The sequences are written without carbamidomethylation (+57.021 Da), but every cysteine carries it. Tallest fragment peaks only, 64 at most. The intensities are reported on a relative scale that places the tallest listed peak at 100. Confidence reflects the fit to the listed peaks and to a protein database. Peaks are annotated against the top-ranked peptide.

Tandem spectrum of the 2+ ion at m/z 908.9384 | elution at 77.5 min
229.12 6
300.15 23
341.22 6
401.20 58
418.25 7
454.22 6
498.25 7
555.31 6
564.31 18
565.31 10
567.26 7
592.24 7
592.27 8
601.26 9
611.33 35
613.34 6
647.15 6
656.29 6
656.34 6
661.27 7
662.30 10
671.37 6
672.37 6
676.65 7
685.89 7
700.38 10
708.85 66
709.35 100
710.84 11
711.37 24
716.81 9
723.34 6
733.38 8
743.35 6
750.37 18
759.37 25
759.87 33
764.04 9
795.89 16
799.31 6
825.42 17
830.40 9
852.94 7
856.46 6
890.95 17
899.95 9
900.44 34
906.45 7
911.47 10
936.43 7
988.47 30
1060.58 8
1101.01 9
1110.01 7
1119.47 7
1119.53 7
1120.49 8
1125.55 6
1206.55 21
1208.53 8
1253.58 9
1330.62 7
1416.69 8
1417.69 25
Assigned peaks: 229.12 b2 | 300.15 b3 | 401.20 b4 | 498.25 b5 | 564.31 y4 | 592.27 int. PLSMY | 611.33 b6 | 708.85 y11 2+ | 709.35 y11 2+ isotope | 711.37 y5 | 750.37 y12-H2O 2+ | 759.37 y12 2+ | 759.87 y12 2+ isotope | 825.42 y6 | 899.95 parent-H2O 2+ | 900.44 parent-NH3 2+ | 988.47 y7 | 1119.53 y8 | 1206.55 y9 | 1253.58 b11 | 1416.69 y11
Assignment: VEATPLSMYNFFIER
Probability: 99%
Other contenders: n/a
Mods: none | Molecular formula: C84H125N19O24S | Calculated mass: 1815.8866 Da | Bonds covered: 10 of 14 | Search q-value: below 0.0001 | Order taken from the database: V1-E2, F12-R15

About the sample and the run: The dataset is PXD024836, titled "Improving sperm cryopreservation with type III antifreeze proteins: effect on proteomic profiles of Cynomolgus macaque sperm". Conditions of this sample: organism: Macaca fascicularis; material: sperm. Digestion was done with trypsin. Acquired on timsTOF Pro.